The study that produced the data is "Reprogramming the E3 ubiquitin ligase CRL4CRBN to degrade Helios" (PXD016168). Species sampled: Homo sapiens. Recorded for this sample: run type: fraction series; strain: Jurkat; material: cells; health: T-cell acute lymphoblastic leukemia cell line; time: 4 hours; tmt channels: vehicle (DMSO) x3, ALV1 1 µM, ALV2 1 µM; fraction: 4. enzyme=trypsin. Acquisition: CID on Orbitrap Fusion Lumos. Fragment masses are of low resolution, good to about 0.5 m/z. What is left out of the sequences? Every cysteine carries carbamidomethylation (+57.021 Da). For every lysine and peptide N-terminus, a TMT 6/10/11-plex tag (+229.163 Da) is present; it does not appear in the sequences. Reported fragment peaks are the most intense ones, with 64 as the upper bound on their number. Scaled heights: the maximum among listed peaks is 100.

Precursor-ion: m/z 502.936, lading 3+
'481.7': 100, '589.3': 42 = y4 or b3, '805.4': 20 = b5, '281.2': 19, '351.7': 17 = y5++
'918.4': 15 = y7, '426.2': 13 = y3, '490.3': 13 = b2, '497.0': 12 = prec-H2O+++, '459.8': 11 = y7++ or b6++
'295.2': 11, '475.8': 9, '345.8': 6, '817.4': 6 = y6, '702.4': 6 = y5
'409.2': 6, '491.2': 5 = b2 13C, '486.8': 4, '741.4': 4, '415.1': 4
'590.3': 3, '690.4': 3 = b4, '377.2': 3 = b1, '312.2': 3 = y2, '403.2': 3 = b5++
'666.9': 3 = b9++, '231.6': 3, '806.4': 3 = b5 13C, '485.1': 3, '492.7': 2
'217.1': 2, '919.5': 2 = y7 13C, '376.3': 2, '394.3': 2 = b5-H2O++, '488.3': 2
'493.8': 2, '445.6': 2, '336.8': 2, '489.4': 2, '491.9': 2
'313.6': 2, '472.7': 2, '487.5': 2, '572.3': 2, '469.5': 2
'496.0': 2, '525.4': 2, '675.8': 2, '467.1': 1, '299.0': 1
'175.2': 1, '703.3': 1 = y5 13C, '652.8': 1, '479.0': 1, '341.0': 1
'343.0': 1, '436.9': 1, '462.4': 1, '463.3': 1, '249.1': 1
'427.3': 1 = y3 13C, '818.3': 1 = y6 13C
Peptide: M(+15.99)IVTDIYNHR (0.99)
PTMs: oxidation on M1 | Molecular formula: C63[13C]4H108N17[15N]O19S | Theoretical neutral mass: 1505.7863 Da | Backbone bonds with an ion: 8 of 9 | From protein: Ubiquitin carboxyl-terminal hydrolase 15 (USP15, Q9Y4E8) | Position in protein: 520-529 | Organism: Homo sapiens | Observed mass: 1505.786 Da | Order not shown by the fragments: I6-Y7